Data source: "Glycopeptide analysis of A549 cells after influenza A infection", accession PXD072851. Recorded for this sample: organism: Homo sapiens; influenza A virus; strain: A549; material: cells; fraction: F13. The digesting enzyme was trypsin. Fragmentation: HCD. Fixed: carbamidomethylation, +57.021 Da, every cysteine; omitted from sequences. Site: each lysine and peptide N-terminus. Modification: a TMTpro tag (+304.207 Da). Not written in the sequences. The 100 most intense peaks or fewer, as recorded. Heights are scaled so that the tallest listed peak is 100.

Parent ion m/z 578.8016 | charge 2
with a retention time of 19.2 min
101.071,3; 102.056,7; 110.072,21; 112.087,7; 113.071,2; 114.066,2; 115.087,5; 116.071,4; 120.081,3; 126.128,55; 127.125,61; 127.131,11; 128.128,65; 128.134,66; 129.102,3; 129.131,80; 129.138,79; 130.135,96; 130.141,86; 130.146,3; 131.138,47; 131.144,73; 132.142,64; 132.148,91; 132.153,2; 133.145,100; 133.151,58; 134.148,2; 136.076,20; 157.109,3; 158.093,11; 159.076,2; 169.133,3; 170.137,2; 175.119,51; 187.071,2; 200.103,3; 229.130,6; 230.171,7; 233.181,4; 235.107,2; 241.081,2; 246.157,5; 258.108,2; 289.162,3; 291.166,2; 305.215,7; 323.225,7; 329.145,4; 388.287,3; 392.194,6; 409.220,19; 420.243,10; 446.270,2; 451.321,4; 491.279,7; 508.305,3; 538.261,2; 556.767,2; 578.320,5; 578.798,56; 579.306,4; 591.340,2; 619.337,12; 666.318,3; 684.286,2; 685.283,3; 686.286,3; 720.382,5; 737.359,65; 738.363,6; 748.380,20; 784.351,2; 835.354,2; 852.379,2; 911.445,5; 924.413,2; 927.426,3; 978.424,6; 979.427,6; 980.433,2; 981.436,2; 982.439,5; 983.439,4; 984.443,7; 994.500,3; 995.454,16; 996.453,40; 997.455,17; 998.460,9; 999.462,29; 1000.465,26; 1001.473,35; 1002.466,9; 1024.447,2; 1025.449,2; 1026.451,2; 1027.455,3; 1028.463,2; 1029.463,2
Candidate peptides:
  DAQEYAR 0.99
Modified residues: only the fixed ones; Calculated monoisotopic mass: 1155.5845 Da; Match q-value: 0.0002; Source protein: Intraflagellar transport protein 88 homolog (IFT88, Q13099); Location: 705-711; Organism: Homo sapiens
Fragment ions:
* 175.119 = y1
* 246.157 = y2
* 409.220 = y3
* 538.261 = y4
* 666.318 = y5
* 737.359 = y6
* 420.243 = b1
* 491.279 = b2
* 619.337 = b3
* 748.380 = b4
* 911.445 = b5
* 157.109 = y1-H2O
* 158.093 = y1-NH3
* 229.130 = y2-NH3
* 392.194 = y3-NH3
* 591.340 = a3
* 720.382 = a4
* 578.798 = parent^2
* 200.103 = int(AQ)
* 235.107 = int(YA)
* 258.108 = int(QE)
* 329.145 = int(AQE)
* 101.071 = Q immonium
* 102.056 = E immonium
* 112.087 = R-NH3 immonium
* 136.076 = Y immonium
* 305.215 = tag ion
* 126.128 = tag reporter
* 127.125 = tag reporter
* 127.131 = tag reporter
* 128.128 = tag reporter
* 128.134 = tag reporter
* 129.131 = tag reporter
* 129.138 = tag reporter
* 130.135 = tag reporter
* 130.141 = tag reporter
* 130.146 = tag reporter
* 131.138 = tag reporter
* 131.144 = tag reporter
* 132.142 = tag reporter
* 132.148 = tag reporter
* 132.153 = tag reporter
* 133.145 = tag reporter
* 133.151 = tag reporter
* 134.148 = tag reporter
* 738.363 = y6 M+1